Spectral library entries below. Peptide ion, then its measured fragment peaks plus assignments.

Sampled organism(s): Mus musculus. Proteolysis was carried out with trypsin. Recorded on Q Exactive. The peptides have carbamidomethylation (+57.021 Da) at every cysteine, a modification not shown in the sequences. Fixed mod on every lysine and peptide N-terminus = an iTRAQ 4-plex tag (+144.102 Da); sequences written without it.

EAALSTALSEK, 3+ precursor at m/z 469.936
110.071 <0.03>
120.081 <0.03>
125.071 <0.02>
136.076 <0.07>
145.109 <0.12> cleaved tag
153.066 <0.04>
157.134 <0.05>
163.119 <0.03>
171.077 <0.04> int. ST-H2O
173.129 <0.03> int. LS-CO
175.119 <0.05>
189.087 <0.04> int. ST
196.108 <0.03>
197.129 <0.05>
201.124 <0.03> int. LS
228.182 <0.04>
243.134 <0.04>
246.157 <0.03> a1
246.193 <0.02>
254.149 <0.03> y3^2
262.151 <0.11>
274.152 <0.08> b1
291.215 <0.68> y1
299.669 <0.05>
316.223 <0.04>
322.187 <0.04>
326.183 <0.03>
341.188 <0.11>
345.189 <0.13> b2
350.193 <0.03>
362.709 <0.09>
372.764 <0.03>
388.232 <0.09> a3
388.267 <0.03>
390.284 <0.03>
402.247 <0.14> y2-H2O
406.242 <0.02>
414.224 <0.03>
416.226 <0.93> b3
420.258 <0.28> y2
473.794 <0.05>
489.279 <0.06> y3-H2O
501.316 <0.12> a4
505.287 <0.04>
506.289 <0.04>
507.290 <1.00> y3
517.274 <0.06>
528.309 <0.03>
529.311 <0.56> b4
573.302 <0.07>
598.332 <0.35> b5-H2O
602.364 <0.05> y4-H2O
616.343 <0.12> b5
620.374 <0.27> y4
655.353 <0.05>
673.358 <0.04>
676.352 <0.03>
681.370 <0.25>
691.412 <0.07> y5
699.380 <0.35> b6-H2O
717.391 <0.07> b6
770.417 <0.13> b7-H2O
788.429 <0.04> b7
793.391 <0.07>
How sure: 0.99

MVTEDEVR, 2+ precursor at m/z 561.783
102.055 <0.04> imm(E)
110.071 <0.08>
112.087 <0.05> imm(R-NH3)
136.076 <0.10>
145.109 <0.66> cleaved tag
157.134 <0.08>
158.093 <0.18> y1-NH3
163.119 <0.06>
175.119 <0.58> y1
230.198 <0.04>
231.100 <0.04>
245.125 <0.08>
246.156 <0.10>
248.155 <0.07> a1
255.145 <0.05>
257.161 <0.05> y2-NH3
258.193 <0.06>
259.152 <0.04>
262.151 <1.00>
274.152 <0.16>
274.187 <0.29> y2
276.150 <0.15> b1
280.178 <0.12>
291.215 <0.31>
300.156 <0.04>
308.173 <0.37>
315.214 <0.05>
329.193 <0.11>
346.124 <0.04> int. TED
351.216 <0.05>
360.151 <0.09>
362.252 <0.07>
375.218 <0.05> b2
379.210 <0.15>
387.235 <0.06>
403.229 <0.19> y3
404.299 <0.07>
415.250 <0.08>
433.261 <0.05>
443.236 <0.16>
449.284 <0.07>
450.288 <0.07>
464.298 <0.04>
493.774 <0.04>
500.321 <0.04>
518.258 <0.07> y4
529.292 <0.13>
533.325 <0.05>
539.800 <0.08>
543.310 <0.06>
558.263 <0.05>
615.348 <0.08>
647.301 <0.04> y5
671.347 <0.07>
720.335 <0.13> b5
748.346 <0.15> y6
784.433 <0.10>
847.416 <0.19> y7
849.367 <0.04>
913.475 <0.16>
934.491 <0.04>
960.455 <0.05>
977.465 <0.08>
978.457 <0.51>
How sure: 0.99

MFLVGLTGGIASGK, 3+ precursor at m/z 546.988
110.071 <0.06>
120.081 <0.21> imm(F)
136.076 <0.16>
143.118 <0.11>
145.108 <0.14> cleaved tag
158.092 <0.11>
159.076 <0.08> int. TG
175.119 <0.54>
198.123 <0.08>
216.098 <0.12> int. TGG
226.119 <0.49>
254.150 <0.11>
255.145 <0.06>
276.150 <0.07> b1
286.139 <0.11>
291.215 <0.29> y1
292.182 <0.07>
305.160 <0.16>
322.187 <0.12>
348.236 <0.46> y2
373.187 <0.19>
373.219 <0.06>
383.192 <0.10>
404.298 <0.06>
416.192 <0.05>
423.218 <0.23> b2
432.258 <0.07>
433.220 <0.06>
435.268 <0.75> y3
444.760 <0.13>
453.766 <0.07>
459.275 <0.07>
460.253 <0.10>
473.272 <0.10>
486.303 <0.09>
487.266 <0.06>
488.294 <0.12> y4-H2O
501.781 <0.07>
506.306 <1.00> y4
508.308 <0.22> a3
512.260 <0.05>
513.246 <0.16>
529.286 <0.15>
530.272 <0.55>
536.302 <0.62> b3
537.843 <0.12>
583.356 <0.35>
607.379 <0.07> a4
619.390 <0.06> y5
623.314 <0.06>
635.371 <0.39> b4
676.413 <0.12> y6
680.336 <0.11>
690.388 <0.05>
692.393 <0.82> b5
733.432 <0.14> y7
777.481 <0.06> a6
805.476 <0.22> b6
834.479 <0.06> y8
889.599 <0.12>
906.522 <0.06> b7
917.594 <0.06>
942.433 <0.16>
1020.567 <0.19> b9
How sure: 0.99

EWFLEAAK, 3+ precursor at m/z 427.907
101.071 <0.04>
102.055 <0.22> imm(E)
104.111 <0.02>
120.081 <0.11> imm(F)
130.050 <0.02>
130.065 <0.04>
143.082 <0.02> int. AA
145.108 <0.15> cleaved tag
155.082 <0.10>
162.135 <0.02>
173.092 <0.05>
175.119 <0.08>
181.629 <0.02> y2^2
183.076 <0.04>
183.149 <0.03>
197.129 <0.02>
211.144 <0.02>
215.139 <0.03> int. LE-CO
228.182 <0.05>
232.112 <0.36>
242.114 <0.05>
243.134 <0.04> int. LE
244.112 <0.10>
246.157 <0.17> a1
246.193 <0.06>
274.152 <0.58> b1
281.642 <0.05>
289.211 <0.02>
290.156 <0.13>
290.212 <0.03>
291.179 <0.07>
291.215 <1.00> y1
301.199 <0.03>
306.159 <0.02>
348.200 <0.18>
360.249 <0.03>
361.250 <0.04>
362.252 <0.95> y2
368.229 <0.03>
385.255 <0.06>
432.236 <0.07> a2
432.286 <0.03>
433.289 <0.64> y3
450.247 <0.06>
458.224 <0.02>
460.231 <0.59> b2
478.242 <0.08>
486.186 <0.02>
498.341 <0.04>
499.343 <0.07>
544.322 <0.25> y4-H2O
562.332 <0.23> y4
577.301 <0.02>
579.305 <0.46> a3
589.289 <0.03> b3-H2O
605.295 <0.02>
606.300 <0.04>
607.300 <0.68> b3
611.425 <0.02>
612.428 <0.07>
692.389 <0.03> a4
720.384 <0.10> b4
723.461 <0.02>
849.426 <0.04> b5
How sure: 0.99